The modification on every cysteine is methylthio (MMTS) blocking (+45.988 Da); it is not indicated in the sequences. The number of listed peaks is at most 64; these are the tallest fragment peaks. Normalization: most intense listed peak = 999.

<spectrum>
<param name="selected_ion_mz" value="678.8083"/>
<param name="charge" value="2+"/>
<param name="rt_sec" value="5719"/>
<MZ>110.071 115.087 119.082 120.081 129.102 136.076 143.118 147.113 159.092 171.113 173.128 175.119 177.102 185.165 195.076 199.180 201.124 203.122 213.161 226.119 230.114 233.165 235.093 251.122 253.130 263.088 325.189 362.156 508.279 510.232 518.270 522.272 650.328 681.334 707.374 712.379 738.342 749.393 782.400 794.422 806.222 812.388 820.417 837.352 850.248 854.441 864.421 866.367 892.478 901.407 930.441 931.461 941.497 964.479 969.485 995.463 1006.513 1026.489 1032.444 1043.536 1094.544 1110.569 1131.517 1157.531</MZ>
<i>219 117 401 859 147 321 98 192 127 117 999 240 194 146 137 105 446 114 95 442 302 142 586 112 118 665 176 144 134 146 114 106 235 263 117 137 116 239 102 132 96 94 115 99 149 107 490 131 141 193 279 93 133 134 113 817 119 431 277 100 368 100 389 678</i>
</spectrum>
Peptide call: CLVMDVQAFER 99%
Matched intensity: 31% | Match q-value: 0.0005 | Source protein: cAMP-dependent protein kinase type II-alpha regulatory subunit (Prkar2a, P12368) | Protein's organism: Rattus norvegicus | Measured neutral mass: 1355.602 Da | Order not fixed by the main ion series: C1-L2, A8-E10
Matched peaks: 120.081 = immonium F | 175.119 = y(1) | 235.093 = a(2) | 263.088 = b(2) | 362.156 = b(3) | 522.272 = y(4) | 650.328 = y(5) | 749.393 = y(6) | 864.421 = y(7) | 995.463 = y(8) | 1094.544 = y(9)

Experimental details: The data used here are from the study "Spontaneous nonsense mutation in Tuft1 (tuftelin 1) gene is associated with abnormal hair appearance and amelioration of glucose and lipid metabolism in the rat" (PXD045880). Sample species: Rattus norvegicus. Sample details: strain: BXH6 recombinant inbred; material: liver; genotype: Tuft1 nonsense mutant. Protease for the digest: trypsin. Instrument: Orbitrap Exploris 480, HCD.